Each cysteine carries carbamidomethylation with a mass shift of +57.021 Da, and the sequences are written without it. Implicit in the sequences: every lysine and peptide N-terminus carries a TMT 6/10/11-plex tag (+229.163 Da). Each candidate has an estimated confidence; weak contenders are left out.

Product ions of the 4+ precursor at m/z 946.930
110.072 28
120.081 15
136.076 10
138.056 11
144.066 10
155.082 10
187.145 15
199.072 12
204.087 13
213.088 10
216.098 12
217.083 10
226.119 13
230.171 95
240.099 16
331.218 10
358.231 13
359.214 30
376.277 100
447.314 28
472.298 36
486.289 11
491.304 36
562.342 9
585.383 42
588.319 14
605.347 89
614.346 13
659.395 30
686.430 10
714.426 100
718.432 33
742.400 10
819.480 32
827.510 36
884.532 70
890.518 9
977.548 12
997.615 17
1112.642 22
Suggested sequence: ELLELGIDNEDS[Phospho]EHENDDDTSQSATLNDK
Reliability: 40%
Close rivals: ELLELGIDNEDSEHENDDDTS[Phospho]QSATLNDK (35%); ELLELGIDNEDSEHENDDDT[Phospho]SQSATLNDK (20%)
Protein match: E3 ubiquitin-protein ligase UBR5 (Ubr5, Q80TP3) | Taxon: Mus musculus | Measured neutral mass: 3783.691 Da
Ions assigned for the first candidate: y1+ (376.277), y2+ (491.304), y3+ (605.347), y4+ (718.432), y5+ (819.480), y6+ (890.518), y7+ (977.548), b1+ (359.214), b2+ (472.298), b3+ (585.383), b4+ (714.426), b5+ (827.510), b6+ (884.532), b7+ (997.615), b8+ (1112.642), y3-NH3+ (588.319), a1+ (331.218), a4+ (686.430), internal DT-H2O (199.072), internal SQ (216.098), internal DT (217.083), H immonium (110.072), intact tag (230.171)

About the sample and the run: Taxonomy: Mus musculus. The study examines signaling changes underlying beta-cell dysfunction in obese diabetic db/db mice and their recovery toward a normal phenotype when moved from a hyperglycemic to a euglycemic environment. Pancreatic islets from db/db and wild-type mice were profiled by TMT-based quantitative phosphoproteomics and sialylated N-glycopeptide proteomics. Sample conditions: strain: C57BL/6J; material: pancreatic islets.